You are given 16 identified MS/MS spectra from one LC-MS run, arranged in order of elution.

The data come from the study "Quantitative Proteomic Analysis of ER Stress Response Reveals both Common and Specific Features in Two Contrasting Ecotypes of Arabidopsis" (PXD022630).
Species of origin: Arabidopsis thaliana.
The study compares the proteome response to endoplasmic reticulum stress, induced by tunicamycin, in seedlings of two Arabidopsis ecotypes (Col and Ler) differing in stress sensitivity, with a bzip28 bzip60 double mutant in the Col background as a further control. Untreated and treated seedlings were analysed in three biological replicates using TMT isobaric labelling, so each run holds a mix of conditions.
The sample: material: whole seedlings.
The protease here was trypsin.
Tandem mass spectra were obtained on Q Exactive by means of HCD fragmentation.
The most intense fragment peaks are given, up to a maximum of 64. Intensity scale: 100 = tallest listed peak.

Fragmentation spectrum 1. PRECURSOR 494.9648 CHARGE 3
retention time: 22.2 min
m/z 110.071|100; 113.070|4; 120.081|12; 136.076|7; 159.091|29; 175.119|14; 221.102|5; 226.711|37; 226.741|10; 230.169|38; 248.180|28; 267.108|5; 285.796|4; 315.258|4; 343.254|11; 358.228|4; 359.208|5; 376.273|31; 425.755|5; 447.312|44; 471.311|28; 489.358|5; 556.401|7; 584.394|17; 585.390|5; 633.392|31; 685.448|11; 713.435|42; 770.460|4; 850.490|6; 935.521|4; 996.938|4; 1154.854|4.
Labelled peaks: 376.27: y1 +K(+229.16); 447.31: y2 +A; 633.39: y3 +W; 770.46: y4 +H; 343.25: b1 +(+229.16)-I; 471.31: b2 +Q; 584.39: b3 +I; 713.44: b4 +E; 850.49: b5 +H; 425.76: b5^2+; 315.26: a1; 556.40: a3; 685.45: a4; 267.11: int. EH; 110.07: H immonium; 159.09: W immonium; 230.17: whole tag; 585.39: b3 isotope
ID: (+229.16)-IQIEHWAK(+229.16)
How sure: 99%

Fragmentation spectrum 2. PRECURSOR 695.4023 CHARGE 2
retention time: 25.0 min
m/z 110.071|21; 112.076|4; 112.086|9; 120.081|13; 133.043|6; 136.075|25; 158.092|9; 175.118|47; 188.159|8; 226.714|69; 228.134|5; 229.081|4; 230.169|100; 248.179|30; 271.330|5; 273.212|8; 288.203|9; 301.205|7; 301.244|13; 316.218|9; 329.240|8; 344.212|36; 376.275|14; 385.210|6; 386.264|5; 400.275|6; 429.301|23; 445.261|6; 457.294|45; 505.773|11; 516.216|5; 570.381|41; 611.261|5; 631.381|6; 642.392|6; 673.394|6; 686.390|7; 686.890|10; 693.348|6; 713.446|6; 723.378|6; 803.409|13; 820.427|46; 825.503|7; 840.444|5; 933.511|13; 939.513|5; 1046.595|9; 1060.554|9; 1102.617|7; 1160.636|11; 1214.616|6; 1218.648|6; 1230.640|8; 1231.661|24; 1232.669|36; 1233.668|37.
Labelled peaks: 175.12: y1 +R; 288.20: y2 +I; 723.38: y6; 820.43: y7 +P; 933.51: y8 +I; 1046.60: y9 +I; 344.21: b1 +(+229.16)-N; 457.29: b2 +I; 570.38: b3 +I; 825.50: b6 +PGT; 1102.62: b8 +YN; 158.09: y1-NH3; 803.41: y7-NH3; 316.22: a1; 429.30: a2; 686.39: precursor-H2O^2+; 686.89: precursor-NH3^2+; 228.13: int. NI; 112.09: R-NH3 immonium; 136.08: Y immonium; 230.17: whole tag
ID: (+229.16)-NIIPGTYNIR
How sure: 99%

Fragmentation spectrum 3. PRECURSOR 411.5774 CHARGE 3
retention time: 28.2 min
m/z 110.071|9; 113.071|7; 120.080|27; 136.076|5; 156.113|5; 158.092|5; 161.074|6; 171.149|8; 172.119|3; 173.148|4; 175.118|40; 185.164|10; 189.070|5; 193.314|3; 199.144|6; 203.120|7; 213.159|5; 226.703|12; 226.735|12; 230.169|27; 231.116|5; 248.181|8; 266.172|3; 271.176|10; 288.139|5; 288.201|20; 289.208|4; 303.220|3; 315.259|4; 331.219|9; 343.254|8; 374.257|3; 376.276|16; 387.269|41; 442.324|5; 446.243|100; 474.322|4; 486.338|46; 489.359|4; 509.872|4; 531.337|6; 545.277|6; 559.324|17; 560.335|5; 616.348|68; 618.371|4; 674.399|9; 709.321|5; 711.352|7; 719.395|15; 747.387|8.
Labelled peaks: 175.12: y1 +R; 288.20: y2 +I; 387.27: y3 +V; 486.34: y4 +V; 674.40: y6 +GM; 331.22: b1 +(+229.16)-T; 446.24: b2 +D; 559.32: b3 +I; 616.35: b4 +G; 747.39: b5 +M; 158.09: y1-NH3; 271.18: y2-NH3; 303.22: a1; 531.34: a3; 719.40: a5; 161.07: int. GM-CO; 171.15: int. VV-CO; 185.16: int. VI-CO; 189.07: int. GM; 199.14: int. VV; 203.12: int. MV-CO; 213.16: int. VI; 231.12: int. MV; 288.14: int. GMV; 230.17: whole tag; 289.21: y2 isotope; 560.34: b3 isotope
ID: (+229.16)-TDIGMVVIR
How sure: 99%

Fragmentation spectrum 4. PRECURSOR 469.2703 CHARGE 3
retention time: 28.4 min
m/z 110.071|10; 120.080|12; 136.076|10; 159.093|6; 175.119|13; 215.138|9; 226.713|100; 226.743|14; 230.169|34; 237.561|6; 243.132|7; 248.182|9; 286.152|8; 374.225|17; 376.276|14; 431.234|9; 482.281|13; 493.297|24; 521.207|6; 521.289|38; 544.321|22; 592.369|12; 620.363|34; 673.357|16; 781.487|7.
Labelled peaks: 175.12: y1 +R; 431.23: y3 +QQ; 544.32: y4 +L; 673.36: y5 +E; 374.23: b2 +(+229.16)-GS; 521.29: b3 +F; 620.36: b4 +V; 286.15: y2-NH3; 493.30: a3; 592.37: a4; 215.14: int. LE-CO; 243.13: int. LE; 120.08: F immonium; 230.17: whole tag
ID: (+229.16)-GSFVLELQQR
How sure: 99%

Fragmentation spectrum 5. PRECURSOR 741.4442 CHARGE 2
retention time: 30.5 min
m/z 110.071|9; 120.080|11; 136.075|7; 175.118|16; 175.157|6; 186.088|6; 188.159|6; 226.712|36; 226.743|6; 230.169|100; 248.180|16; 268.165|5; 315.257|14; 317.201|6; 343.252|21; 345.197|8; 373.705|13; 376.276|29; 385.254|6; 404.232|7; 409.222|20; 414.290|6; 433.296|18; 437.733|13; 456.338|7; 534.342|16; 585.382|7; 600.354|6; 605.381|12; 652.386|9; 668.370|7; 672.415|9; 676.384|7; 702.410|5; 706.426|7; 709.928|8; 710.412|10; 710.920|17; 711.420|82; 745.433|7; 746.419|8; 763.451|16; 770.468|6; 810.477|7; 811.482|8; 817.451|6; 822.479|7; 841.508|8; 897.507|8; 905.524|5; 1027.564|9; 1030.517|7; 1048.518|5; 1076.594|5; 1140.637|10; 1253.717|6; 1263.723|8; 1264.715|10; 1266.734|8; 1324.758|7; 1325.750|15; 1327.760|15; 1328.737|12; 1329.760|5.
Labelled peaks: 175.12: y1 +R; 810.48: y8; 897.51: y9 +S; 343.25: b1 +(+229.16)-L; 456.34: b2 +I; 585.38: b3 +E; 672.42: b4 +S; 822.48: b6-H2O; 315.26: a1; 230.17: whole tag
ID: (+229.16)-LIESPAPGIISR
How sure: 90%
Taxon: Arabidopsis thaliana

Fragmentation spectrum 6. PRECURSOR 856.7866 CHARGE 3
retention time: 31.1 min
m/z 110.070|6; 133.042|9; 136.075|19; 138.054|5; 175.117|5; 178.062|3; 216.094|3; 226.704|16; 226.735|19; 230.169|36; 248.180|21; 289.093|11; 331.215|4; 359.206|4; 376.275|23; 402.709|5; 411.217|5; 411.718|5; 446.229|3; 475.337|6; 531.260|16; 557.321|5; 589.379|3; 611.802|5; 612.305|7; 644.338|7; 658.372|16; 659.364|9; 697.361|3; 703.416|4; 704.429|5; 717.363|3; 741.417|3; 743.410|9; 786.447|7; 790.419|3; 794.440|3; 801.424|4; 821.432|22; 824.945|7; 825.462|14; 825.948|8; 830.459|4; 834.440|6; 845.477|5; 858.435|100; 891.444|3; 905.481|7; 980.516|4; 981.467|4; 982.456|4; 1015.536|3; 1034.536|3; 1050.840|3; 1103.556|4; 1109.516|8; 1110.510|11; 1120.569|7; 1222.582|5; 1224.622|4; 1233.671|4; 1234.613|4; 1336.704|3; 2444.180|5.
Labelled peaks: 376.28: y1 +K(+229.16); 475.34: y2 +V; 589.38: y3 +N; 703.42: y4 +N; 905.48: y6 +SD; 1120.57: y8 +SQ; 1233.67: y9 +L; 794.44: y12^2+ +QLL; 557.32: b4; 658.37: b5 +T; 821.43: b6 +Y; 981.47: b7 +C(+57.02); 1109.52: b8 +Q; 1222.58: b9 +L; 801.42: y5-NH3; 1015.54: y7-H2O; 1103.56: y8-NH3; 133.04: C(cam) immonium; 136.08: Y immonium; 230.17: whole tag; 659.36: b5 isotope; 982.46: b7 isotope
ID: (+229.16)-AAANTYC(+57.02)QLLLSQSDNNVK(+229.16)
How sure: 99%

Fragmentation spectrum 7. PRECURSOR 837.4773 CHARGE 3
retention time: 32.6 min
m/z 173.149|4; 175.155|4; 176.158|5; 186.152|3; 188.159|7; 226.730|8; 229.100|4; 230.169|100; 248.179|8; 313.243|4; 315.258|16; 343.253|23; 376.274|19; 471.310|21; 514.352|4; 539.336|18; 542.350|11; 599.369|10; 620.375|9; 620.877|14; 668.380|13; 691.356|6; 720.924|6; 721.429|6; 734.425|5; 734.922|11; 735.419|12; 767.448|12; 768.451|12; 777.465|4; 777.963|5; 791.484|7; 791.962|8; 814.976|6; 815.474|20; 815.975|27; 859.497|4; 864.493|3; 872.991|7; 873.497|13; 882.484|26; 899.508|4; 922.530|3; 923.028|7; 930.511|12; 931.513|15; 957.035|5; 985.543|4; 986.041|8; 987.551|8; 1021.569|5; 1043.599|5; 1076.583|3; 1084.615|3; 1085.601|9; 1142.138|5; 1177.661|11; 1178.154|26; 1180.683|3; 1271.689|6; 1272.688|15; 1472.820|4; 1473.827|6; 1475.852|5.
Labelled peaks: 376.27: y1 +K(+229.16); 539.34: y2 +Y; 668.38: y3 +E; 930.51: y5 +YV; 1043.60: y6 +I; 1271.69: y8 +PM; 814.98: y9^2+ +K(+229.16); 343.25: b1 +(+229.16)-I; 471.31: b2 +Q; 542.35: b3 +A; 599.37: b4 +G; 767.45: b6 +PA; 882.48: b7 +D; 620.38: b8^2+ +K(+229.16); 734.43: b10^2+ +PM; 315.26: a1; 514.35: a3; 230.17: whole tag; 620.88: b8^2+ isotope
ID: (+229.16)-IQAGPADK(+229.16)PMIYVEYK(+229.16)
How sure: 99%

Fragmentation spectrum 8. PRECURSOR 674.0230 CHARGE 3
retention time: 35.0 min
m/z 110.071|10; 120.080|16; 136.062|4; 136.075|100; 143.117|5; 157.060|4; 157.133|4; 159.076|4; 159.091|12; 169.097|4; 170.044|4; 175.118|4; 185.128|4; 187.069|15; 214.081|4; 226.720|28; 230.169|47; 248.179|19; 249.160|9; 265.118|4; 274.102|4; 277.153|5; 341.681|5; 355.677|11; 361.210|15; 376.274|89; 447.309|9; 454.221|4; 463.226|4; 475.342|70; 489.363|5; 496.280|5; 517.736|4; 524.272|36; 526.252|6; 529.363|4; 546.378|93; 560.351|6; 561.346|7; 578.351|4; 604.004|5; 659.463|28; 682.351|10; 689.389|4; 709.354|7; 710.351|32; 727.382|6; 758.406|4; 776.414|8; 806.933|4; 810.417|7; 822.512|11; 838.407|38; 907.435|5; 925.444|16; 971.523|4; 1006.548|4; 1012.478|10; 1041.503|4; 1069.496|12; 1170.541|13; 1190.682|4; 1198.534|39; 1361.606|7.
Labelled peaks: 376.27: y1 +K(+229.16); 475.34: y2 +V; 546.38: y3 +A; 659.46: y4 +L; 361.21: b1 +(+229.16)-M; 524.27: b2 +Y; 710.35: b3 +W; 838.41: b4 +Q; 925.44: b5 +S; 1012.48: b6 +S; 1069.50: b7 +G; 1198.53: b8 +E; 1361.61: b9 +Y; 907.44: b5-H2O; 496.28: a2; 682.35: a3; 810.42: a4; 1041.50: a7; 1170.54: a8; 157.13: int. LA-CO; 159.08: int. GE-CO; 185.13: int. LA; 187.07: int. GE; 249.16: int. YL-CO; 274.10: int. SGE; 277.15: int. YL; 136.08: Y immonium; 159.09: W immonium; 230.17: whole tag
ID: (+229.16)-MYWQSSGEYLAVK(+229.16)
How sure: 99%

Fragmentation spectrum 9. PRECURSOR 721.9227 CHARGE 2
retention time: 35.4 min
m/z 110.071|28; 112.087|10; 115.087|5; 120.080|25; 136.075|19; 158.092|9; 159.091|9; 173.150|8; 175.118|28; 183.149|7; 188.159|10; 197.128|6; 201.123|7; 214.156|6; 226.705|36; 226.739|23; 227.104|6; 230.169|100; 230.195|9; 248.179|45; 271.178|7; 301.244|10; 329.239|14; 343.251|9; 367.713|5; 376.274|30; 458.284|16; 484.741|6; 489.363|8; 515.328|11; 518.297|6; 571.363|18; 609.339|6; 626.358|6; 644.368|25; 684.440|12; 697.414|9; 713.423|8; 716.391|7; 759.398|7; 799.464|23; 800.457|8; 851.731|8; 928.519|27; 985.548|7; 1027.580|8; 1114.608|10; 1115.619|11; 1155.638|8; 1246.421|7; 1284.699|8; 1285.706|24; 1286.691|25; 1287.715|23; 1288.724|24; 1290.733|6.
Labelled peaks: 175.12: y1 +R; 515.33: y4 +VQI; 644.37: y5 +E; 759.40: y6 +D; 985.55: y8 +LL; 1114.61: y9 +E; 329.24: b1 +(+229.16)-V; 458.28: b2 +E; 571.36: b3 +L; 684.44: b4 +L; 799.46: b5 +D; 928.52: b6 +E; 1027.58: b7 +V; 1155.64: b8 +Q; 158.09: y1-NH3; 271.18: y2-NH3; 626.36: y5-H2O; 301.24: a1; 713.42: precursor-NH3^2+; 112.09: R-NH3 immonium; 230.17: whole tag; 800.46: b5 isotope; 1115.62: y9 isotope
ID: (+229.16)-VELLDEVQIR
How sure: 99%

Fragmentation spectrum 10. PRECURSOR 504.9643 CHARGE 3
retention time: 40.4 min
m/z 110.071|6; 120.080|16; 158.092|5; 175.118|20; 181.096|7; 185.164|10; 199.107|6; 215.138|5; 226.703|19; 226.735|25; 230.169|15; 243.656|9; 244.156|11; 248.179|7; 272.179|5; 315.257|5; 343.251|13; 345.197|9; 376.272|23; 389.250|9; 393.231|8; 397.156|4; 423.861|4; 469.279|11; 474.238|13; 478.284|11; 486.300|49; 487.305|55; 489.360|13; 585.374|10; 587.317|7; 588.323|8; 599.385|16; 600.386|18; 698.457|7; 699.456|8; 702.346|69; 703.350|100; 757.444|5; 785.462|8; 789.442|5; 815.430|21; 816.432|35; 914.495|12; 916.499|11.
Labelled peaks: 175.12: y1 +R; 389.25: y3 +TI; 486.30: y4 +P; 243.66: y4^2+; 599.39: y5 +I; 698.46: y6 +V; 345.20: b1 +(+229.16)-D; 474.24: b2 +E; 587.32: b3 +L; 702.35: b4 +D; 815.43: b5 +I; 914.50: b6 +V; 158.09: y1-NH3; 469.28: y4-NH3; 230.17: whole tag
ID: (+229.16)-DELDIVIPTIR
How sure: 99%

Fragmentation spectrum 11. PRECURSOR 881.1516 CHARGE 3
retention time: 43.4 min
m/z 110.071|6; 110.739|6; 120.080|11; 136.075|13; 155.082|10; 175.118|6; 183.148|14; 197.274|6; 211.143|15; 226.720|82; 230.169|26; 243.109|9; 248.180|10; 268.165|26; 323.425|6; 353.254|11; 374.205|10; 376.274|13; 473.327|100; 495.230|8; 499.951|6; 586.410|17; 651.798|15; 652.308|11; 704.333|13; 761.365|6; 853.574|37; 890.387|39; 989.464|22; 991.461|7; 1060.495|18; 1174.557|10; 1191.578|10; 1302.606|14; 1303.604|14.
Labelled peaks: 376.27: y1 +K(+229.16); 473.33: y2 +P; 586.41: y3 +I; 853.57: y6 +PGL; 704.33: b4; 761.37: b5 +G; 890.39: b6 +E; 989.46: b7 +V; 1060.50: b8 +A; 1174.56: b9 +N; 1302.61: b10 +Q; 155.08: int. PG; 183.15: int. PL-CO; 211.14: int. PL; 243.11: int. NQ; 268.17: int. LPG; 374.21: int. PLY; 136.08: Y immonium; 230.17: whole tag; 1303.60: b10 isotope
ID: (+229.16)-EESEGEVANQPLYLPGLIPK(+229.16)
How sure: 99%
Taxon: Arabidopsis thaliana

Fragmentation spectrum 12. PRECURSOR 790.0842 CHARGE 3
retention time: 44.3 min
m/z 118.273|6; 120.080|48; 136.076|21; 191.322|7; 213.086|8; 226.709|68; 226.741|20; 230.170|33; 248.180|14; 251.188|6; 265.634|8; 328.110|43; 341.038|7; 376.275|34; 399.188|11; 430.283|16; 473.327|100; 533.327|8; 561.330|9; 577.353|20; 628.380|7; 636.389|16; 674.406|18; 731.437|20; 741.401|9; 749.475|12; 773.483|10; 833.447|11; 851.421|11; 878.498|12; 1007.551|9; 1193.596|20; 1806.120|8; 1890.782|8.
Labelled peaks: 376.28: y1 +K(+229.16); 473.33: y2 +P; 636.39: y3 +Y; 749.48: y4 +L; 430.28: b2 +(+229.16)-VT; 577.35: b3 +F; 674.41: b4 +P; 878.50: b6 +GF; 1193.60: b9 +EGE; 213.09: int. PD; 328.11: int. PDD; 120.08: F immonium; 136.08: Y immonium; 230.17: whole tag
ID: (+229.16)-VTFPGFEGEPDDVLYPK(+229.16)
How sure: 99%
Taxon: Arabidopsis thaliana

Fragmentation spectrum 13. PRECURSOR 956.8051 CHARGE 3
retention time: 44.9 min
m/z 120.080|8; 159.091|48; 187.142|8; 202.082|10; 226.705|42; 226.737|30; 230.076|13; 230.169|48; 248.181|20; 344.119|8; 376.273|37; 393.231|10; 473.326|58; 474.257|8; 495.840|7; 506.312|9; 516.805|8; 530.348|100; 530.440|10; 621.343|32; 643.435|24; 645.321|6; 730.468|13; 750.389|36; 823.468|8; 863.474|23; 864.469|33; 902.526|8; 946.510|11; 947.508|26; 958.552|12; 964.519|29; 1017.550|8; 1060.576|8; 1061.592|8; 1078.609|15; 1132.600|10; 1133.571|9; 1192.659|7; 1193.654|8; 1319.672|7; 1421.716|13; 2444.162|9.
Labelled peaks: 376.27: y1 +K(+229.16); 473.33: y2 +P; 530.35: y3 +G; 643.44: y4 +L; 730.47: y5 +S; 393.23: b1 +(+229.16)-Y; 506.31: b2 +L; 621.34: b3 +D; 750.39: b4 +E; 863.47: b5 +L; 964.52: b6 +T; 946.51: b6-H2O; 202.08: int. NS; 230.08: int. ND; 344.12: int. NDN; 159.09: W immonium; 230.17: whole tag
ID: (+229.16)-YLDELTLNDNMWDDGNSLGPK(+229.16)
How sure: 99%

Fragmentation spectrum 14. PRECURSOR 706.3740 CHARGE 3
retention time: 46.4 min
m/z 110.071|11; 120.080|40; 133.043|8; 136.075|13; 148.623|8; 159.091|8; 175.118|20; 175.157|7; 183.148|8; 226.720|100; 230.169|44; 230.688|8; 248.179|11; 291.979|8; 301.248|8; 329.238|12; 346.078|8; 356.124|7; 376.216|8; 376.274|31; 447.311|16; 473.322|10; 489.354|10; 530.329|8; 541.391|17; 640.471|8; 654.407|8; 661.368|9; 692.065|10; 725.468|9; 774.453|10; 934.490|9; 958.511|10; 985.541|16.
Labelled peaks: 175.12: y1 +R; 530.33: y4 +ILE; 661.37: y5 +M; 774.45: y6 +L; 934.49: y7 +C(+57.02); 329.24: b1 +(+229.16)-V; 541.39: b3 +LV; 985.54: b7; 301.25: a1; 133.04: C(cam) immonium; 230.17: whole tag
ID: (+229.16)-VLVVDDDPTC(+57.02)LMILER
How sure: 99%

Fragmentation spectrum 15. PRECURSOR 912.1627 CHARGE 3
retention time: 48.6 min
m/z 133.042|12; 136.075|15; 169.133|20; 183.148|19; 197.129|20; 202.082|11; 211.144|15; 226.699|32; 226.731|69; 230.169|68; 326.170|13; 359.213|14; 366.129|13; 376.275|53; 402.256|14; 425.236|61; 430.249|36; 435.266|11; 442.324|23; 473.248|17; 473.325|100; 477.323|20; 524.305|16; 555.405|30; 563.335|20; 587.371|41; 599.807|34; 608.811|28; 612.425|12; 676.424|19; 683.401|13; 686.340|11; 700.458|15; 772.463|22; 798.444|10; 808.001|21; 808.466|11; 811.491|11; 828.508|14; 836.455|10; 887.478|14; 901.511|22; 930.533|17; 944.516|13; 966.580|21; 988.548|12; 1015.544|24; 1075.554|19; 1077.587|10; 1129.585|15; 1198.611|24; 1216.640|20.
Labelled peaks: 376.28: y1 +K(+229.16); 473.33: y2 +P; 587.37: y3 +N; 700.46: y4 +L; 828.51: y5 +Q; 442.32: b2 +(+229.16)-VL; 555.41: b3 +I; 612.43: b4 +G; 772.46: b5 +C(+57.02); 887.48: b6 +D; 944.52: b7 +G; 1015.54: b8 +A; 1129.59: b9 +N; 1216.64: b10 +S; 811.49: y5-NH3; 1198.61: b10-H2O; 366.13: int. SDY; 133.04: C(cam) immonium; 136.08: Y immonium; 230.17: whole tag
ID: (+229.16)-VLIGC(+57.02)DGANSIVSDYLQLNPK(+229.16)
How sure: 99%

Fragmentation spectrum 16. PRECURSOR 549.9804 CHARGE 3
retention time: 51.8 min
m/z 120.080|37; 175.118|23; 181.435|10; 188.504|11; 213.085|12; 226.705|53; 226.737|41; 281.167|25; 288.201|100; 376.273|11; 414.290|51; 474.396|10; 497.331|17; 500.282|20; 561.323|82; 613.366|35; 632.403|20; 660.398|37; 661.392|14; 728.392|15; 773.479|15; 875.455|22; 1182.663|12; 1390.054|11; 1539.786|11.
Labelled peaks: 175.12: y1 +R; 288.20: y2 +I; 500.28: y4 +PD; 613.37: y5 +I; 728.39: y6 +D; 875.46: y7 +F; 414.29: b2 +(+229.16)-LA; 561.32: b3 +M(+15.99); 660.40: b4 +V; 773.48: b5 +L; 497.33: b3-CH4SO; 632.40: a4; 213.09: int. PD; 120.08: F immonium; 661.39: b4 isotope
ID: (+229.16)-LAM(+15.99)VLFDIPDIR
How sure: 99%